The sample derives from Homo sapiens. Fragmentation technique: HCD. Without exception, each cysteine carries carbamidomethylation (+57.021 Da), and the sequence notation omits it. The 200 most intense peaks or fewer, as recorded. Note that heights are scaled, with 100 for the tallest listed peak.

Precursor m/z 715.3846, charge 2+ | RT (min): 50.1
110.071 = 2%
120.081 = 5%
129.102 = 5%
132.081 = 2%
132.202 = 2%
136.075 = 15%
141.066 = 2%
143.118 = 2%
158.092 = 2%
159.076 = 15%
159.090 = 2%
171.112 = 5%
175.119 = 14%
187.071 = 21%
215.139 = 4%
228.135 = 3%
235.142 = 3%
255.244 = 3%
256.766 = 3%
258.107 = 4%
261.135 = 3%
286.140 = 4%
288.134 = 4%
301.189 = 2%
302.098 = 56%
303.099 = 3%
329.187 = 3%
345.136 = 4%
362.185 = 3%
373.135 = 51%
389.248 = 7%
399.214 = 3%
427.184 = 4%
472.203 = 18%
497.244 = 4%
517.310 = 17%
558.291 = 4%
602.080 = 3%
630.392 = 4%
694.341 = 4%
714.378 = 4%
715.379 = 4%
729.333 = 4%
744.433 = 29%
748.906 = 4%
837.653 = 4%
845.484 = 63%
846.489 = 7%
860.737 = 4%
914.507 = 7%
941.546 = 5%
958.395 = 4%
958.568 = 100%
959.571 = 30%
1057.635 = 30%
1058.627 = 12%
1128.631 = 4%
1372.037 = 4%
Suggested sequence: DADAVLTNLQTLR (0.99)
Elemental formula: C60H104N18O22
Calculated mass: 1428.7573 Da
Mass error: -1.8 ppm
Backbone bonds with an ion: 10 of 12
Observed mass: 1428.755 Da
Explained peaks:
y8	958.568
y7	845.484
b3	302.098
b4	373.135
y9	1057.635
y8 13C	959.571
y6	744.433
b2	187.071
b5	472.203
y4	517.310
a2	159.076
y1	175.119
y7 13C	846.489
y3	389.248
y8-NH3	941.546
int(AV)	171.112
y5	630.392
int(LT)	215.139
int(DAV)	286.140
int(ADA)	258.107
b3 13C	303.099
int(NL)	228.135
y1-NH3	158.092
int(AV-CO)	143.118